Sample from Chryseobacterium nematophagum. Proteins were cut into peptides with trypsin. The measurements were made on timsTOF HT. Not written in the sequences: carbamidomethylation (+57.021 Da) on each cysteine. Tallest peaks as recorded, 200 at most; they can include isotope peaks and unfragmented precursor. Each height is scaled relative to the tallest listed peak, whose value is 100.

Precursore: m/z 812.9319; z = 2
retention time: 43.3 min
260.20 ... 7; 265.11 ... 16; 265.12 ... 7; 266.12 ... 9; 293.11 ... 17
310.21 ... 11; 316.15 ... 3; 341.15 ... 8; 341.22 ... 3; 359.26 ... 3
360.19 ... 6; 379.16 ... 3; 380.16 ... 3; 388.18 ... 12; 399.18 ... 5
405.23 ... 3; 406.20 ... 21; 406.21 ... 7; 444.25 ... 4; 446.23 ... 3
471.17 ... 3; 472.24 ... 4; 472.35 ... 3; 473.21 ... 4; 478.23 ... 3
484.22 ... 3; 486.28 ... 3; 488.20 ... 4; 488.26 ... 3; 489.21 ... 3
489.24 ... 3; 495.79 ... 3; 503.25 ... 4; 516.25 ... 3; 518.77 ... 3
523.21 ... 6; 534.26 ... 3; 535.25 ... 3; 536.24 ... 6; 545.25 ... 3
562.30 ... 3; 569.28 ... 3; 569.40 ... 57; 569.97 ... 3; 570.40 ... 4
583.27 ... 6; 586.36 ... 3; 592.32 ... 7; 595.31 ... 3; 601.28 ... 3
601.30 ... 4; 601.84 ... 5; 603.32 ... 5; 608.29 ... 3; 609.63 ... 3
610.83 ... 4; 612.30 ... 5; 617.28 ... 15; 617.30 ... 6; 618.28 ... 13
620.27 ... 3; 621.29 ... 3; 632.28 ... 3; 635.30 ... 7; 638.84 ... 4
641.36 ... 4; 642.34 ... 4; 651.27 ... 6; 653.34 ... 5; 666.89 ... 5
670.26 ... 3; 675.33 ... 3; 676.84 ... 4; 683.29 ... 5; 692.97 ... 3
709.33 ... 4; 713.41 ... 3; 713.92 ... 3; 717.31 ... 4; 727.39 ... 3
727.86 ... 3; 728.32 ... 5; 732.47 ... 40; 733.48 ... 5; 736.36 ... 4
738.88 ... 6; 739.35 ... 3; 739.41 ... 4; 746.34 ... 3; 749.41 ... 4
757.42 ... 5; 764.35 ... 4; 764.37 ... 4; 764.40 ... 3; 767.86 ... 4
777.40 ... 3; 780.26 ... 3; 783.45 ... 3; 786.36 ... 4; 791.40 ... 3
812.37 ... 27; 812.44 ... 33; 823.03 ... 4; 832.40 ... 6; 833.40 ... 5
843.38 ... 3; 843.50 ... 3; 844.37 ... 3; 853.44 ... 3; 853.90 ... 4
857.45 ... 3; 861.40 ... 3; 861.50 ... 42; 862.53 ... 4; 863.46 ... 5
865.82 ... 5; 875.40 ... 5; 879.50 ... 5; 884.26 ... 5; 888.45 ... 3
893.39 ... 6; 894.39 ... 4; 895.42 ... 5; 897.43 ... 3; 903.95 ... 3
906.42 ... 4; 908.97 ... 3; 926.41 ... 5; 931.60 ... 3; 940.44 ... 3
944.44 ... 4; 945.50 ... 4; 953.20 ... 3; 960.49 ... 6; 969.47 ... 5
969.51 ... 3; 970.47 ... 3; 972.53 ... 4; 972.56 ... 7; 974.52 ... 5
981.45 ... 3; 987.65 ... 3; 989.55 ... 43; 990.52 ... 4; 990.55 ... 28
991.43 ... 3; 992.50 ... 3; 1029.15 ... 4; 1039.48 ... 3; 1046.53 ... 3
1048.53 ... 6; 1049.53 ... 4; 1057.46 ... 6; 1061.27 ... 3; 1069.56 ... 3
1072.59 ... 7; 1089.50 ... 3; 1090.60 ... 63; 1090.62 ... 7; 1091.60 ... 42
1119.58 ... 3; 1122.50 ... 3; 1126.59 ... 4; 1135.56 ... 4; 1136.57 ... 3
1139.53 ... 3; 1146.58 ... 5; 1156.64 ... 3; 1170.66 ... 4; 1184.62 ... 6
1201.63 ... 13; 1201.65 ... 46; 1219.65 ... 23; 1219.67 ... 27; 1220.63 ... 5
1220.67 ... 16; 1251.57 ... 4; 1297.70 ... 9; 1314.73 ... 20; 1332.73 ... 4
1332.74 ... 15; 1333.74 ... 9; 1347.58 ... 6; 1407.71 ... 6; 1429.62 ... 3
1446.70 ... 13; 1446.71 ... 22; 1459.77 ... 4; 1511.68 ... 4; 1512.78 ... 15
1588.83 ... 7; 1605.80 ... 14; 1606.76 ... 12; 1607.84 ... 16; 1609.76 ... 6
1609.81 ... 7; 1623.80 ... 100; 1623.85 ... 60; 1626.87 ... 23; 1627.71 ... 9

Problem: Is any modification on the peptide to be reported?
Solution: Yes, it has deamidation on Q4.

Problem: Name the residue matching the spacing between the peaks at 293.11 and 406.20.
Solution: The interval measures 113.09 and matches leucine or isoleucine (L/I), residue mass 113.08.

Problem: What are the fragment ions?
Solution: y2 +IK 260.20 | y3 +V 359.26 | y4 +L 472.35 | y5 +P 569.40 | y6 +Y 732.47 | y7 +E 861.50 | y8 +Q 989.55 | y9 +T 1090.62 | y10 +Q[+0.9840] 1219.65 | y11 +I 1332.74 | b2 +EY 293.11 | b3 +I 406.20 | b4 +Q[+0.9840] 535.25 | b6 +TQ 764.35 | b7 +E 893.39 | y7-H2O 843.50 | y8-NH3 972.53 | y8-H2O 2+ 486.28 | y9-H2O 1072.59 | y10-H2O 1201.65 | y11-H2O 1314.73 | y12-H2O 2+ 739.41 | b3-H2O 388.18 | b6-H2O 746.34 | b7-H2O 875.40 | a2 265.11 | int. IQ[+0.9840]TQ 472.24 | int. Q[+0.9840]TQE 488.20 | int. EYPL 503.25 | int. Q[+0.9840]TQE isotope 489.21 | b7 isotope 894.39 | y8 isotope 990.55 | y11 isotope 1333.74

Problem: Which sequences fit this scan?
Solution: EYIQ[+0.9840]TQEYPLVIK
Posterior probability: 0.95

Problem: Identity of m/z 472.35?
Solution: At m/z 472.35 the ion is y4, which denotes the last 4 residues (LVIK), charge 1+.

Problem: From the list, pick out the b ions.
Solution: b2, b3, b4, b6 and b7.

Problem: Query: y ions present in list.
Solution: y2, y3, y4, y5, y6, y7, y8, y9, y10 and y11.

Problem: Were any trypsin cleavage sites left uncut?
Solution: Missed sites: 0.